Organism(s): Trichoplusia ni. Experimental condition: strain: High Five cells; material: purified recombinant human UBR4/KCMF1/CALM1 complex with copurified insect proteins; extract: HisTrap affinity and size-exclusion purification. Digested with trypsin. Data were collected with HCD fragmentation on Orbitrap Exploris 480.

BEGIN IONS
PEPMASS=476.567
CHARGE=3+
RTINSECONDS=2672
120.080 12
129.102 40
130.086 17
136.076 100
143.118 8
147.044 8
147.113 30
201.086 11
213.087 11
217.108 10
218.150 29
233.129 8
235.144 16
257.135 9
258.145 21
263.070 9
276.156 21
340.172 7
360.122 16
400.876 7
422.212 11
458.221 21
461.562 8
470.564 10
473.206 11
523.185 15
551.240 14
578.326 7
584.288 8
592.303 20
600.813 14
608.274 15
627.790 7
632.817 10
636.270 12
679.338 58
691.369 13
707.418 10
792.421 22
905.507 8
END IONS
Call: YPDM[Oxidation]ILSSSRDK (prob. 99%)
Mods: oxidation on M4; Share of listed intensity explained: 66%; Bonds covered: 7 of 11; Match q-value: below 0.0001; Observed mass: 1426.679 Da; Residues whose order the peaks leave open: D3-M4, S8-D11
Peaks accounted for:
- 136.076: imm. Y
- 679.338: y6
- 129.102: y1-H2O
- 147.113: y1
- 792.421: y7
- 592.303: y5
- 130.086: y1-NH3
- 360.122: internal PDM[Oxidation]
- 608.274: a5
- 523.185: b4
- 600.813: y11-CH4SO 2+
- 636.270: b5
- 473.206: internal PDM[Oxidation]I
- 422.212: y11 3+
- 213.087: internal PD
- 470.564: p-H2O 3+
- 632.817: y11 2+
- 263.070: internal DM[Oxidation]
- 233.129: a2
- 584.288: y10 2+
- 905.507: y8
- 340.172: y6 2+